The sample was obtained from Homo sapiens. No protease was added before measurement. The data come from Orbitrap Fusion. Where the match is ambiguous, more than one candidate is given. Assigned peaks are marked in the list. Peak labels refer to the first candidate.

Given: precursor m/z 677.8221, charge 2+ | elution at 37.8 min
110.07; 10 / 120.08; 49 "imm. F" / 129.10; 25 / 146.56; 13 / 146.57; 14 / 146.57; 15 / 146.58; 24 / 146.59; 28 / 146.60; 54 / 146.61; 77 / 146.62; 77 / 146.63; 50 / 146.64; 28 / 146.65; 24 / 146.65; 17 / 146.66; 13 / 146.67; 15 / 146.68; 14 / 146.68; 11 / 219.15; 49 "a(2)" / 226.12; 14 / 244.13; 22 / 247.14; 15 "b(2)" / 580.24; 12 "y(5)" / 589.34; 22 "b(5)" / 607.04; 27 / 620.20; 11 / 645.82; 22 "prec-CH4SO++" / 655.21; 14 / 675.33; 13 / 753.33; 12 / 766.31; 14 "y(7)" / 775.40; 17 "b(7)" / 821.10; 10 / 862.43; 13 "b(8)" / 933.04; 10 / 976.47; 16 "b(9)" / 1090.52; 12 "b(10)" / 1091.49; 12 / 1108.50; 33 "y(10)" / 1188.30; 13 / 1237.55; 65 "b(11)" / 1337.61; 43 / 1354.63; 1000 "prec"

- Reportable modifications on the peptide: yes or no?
  Yes. Present: oxidation on M11.

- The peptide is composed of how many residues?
  12 residues.

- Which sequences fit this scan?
  FVDKVGESNNM[Oxidation]V
P(correct): 99%
Could also be: none